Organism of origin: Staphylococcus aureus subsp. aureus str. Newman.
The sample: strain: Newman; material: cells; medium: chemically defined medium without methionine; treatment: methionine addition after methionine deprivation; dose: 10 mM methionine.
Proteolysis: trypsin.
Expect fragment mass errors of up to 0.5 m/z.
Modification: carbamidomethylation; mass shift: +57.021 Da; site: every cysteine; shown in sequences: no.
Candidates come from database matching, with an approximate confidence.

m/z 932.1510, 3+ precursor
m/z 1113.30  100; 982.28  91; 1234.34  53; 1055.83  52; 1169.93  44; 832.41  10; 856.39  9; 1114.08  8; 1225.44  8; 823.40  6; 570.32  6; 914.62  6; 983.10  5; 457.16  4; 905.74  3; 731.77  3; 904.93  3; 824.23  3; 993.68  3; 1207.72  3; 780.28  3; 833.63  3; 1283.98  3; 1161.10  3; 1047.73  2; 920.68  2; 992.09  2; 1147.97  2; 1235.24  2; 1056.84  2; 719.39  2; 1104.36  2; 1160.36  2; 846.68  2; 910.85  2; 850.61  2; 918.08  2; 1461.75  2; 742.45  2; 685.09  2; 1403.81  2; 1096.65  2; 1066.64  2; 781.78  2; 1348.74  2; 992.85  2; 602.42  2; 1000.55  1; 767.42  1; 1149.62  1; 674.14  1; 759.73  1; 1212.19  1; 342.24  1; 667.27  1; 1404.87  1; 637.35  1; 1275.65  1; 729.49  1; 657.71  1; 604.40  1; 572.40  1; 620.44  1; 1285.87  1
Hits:
1. DLVELDFPGYAIGGLSVGEPKPVMYK (prob. 0.99)
Calculated mass: 2793.4299 Da
Precursor error: +0.5 ppm
Matched intensity: 76%
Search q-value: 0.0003
From protein: Queuine tRNA-ribosyltransferase (tgt, A6QHI1)
Location: 205-230
Taxon: Staphylococcus aureus
Observed mass: 2793.431 Da
Order taken from the database: D1-L2, P8-G9, Y10-K26
Fragment assignments: b4 at 457.16, b5 at 570.32, y22^3 at 780.28, b7 at 832.41, y24^3 at 856.39, y17^2 at 904.93, y19^2 at 982.28, y20^2 at 1055.83, y21^2 at 1113.30, y22^2 at 1169.93, y23^2 at 1234.34, y24^2 at 1283.98